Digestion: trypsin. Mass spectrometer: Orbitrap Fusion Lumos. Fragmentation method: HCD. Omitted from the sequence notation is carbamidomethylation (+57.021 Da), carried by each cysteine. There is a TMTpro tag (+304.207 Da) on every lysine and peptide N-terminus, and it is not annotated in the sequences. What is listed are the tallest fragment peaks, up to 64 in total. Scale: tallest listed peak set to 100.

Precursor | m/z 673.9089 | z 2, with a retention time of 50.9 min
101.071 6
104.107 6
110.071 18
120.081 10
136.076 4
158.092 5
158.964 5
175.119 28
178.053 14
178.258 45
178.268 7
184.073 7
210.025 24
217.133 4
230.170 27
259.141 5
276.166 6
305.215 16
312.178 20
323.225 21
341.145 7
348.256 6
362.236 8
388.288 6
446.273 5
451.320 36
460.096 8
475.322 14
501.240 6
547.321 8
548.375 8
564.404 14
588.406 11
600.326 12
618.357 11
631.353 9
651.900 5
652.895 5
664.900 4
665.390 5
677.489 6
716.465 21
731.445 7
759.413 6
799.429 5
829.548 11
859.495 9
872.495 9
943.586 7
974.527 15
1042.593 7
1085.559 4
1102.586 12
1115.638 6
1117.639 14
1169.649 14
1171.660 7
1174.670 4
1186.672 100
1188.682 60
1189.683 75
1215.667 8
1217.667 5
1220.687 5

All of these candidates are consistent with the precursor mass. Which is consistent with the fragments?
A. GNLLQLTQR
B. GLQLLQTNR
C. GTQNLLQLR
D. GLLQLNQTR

D = GLLQLNQTR. Match counts for b and y ions: 3 for A, 7 for B, 2 for C and 11 for D.

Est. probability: 0.99
Fragment ions: 101.071 (imm(Q)), 158.092 (y1-NH3), 175.119 (y1), 259.141 (y2-NH3), 276.166 (y2), 305.215 (intact tag), 362.236 (b1), 475.322 (b2), 501.240 (y4-NH3), 588.406 (b3), 631.353 (y5), 664.900 (prec-H2O(2+)), 665.390 (prec-NH3(2+)), 716.465 (b4), 759.413 (y6), 829.548 (b5), 872.495 (y7), 943.586 (b6)